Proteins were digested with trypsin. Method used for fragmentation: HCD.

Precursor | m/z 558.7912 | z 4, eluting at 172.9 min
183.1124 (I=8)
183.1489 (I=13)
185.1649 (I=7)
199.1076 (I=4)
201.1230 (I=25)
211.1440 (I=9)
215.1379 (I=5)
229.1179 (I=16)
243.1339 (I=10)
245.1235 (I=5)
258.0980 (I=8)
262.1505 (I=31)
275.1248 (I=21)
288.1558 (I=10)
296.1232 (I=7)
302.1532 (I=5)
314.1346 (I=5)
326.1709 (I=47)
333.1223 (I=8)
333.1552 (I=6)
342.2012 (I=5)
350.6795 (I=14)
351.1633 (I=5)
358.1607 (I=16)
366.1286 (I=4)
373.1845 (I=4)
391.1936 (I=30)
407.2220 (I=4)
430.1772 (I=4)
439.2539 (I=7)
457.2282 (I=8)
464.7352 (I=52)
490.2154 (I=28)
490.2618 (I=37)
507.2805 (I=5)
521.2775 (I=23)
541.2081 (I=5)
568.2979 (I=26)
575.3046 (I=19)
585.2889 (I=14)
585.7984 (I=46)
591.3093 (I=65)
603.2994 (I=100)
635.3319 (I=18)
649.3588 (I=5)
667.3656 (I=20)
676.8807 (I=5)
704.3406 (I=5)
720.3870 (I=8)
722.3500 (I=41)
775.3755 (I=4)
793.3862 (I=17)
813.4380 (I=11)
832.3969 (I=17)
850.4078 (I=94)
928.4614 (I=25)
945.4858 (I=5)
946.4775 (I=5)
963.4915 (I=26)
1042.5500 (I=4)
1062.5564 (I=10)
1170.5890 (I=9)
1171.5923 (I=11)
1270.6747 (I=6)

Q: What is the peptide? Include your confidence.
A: HHSAGLPIDLEVIGAMTVESR (prob. 99%)

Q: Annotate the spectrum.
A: 603.30 (b6) | 850.41 (y8) | 591.31 (y5) | 464.74 (b9 2+) | 326.17 (internal-PID) | 585.80 (b11 2+) | 722.35 (y6) | 490.26 (y4) | 262.15 (y2) | 391.19 (y3) | 490.22 (b5) | 963.49 (y9) | 568.30 (internal-PIDLE) | 928.46 (b9) | 201.12 (internal-TV) | 521.28 (b10 2+) | 275.12 (b2) | 667.37 (internal-PIDLEV) | 575.30 (a6) | 635.33 (b12 2+) | 832.40 (y8-H2O) | 793.39 (y7) | 358.16 (internal-DLE) | 229.12 (internal-ID) | 350.68 (b7 2+) | 585.29 (b6-H2O) | 183.15 (internal-LP-CO) | 813.44 (b8) | 1171.59 (b11 M+1) | 1062.56 (y10) | 243.13 (internal-LE) | 1170.59 (b11) | 211.14 (internal-LP) | 457.23 (internal-DLEV) | 720.39 (b14 2+) | 183.11 (internal-TV-H2O) | 439.25 (internal-LPID) | 342.20 (internal-IDL) | 945.49 (y9-H2O) | 302.15 (b6 2+) | 704.34 (y6-H2O) | 215.14 (internal-LE-CO) | 245.12 (y2-NH3) | 373.18 (y3-H2O) | 407.22 (b8 2+) | 775.38 (y7-H2O)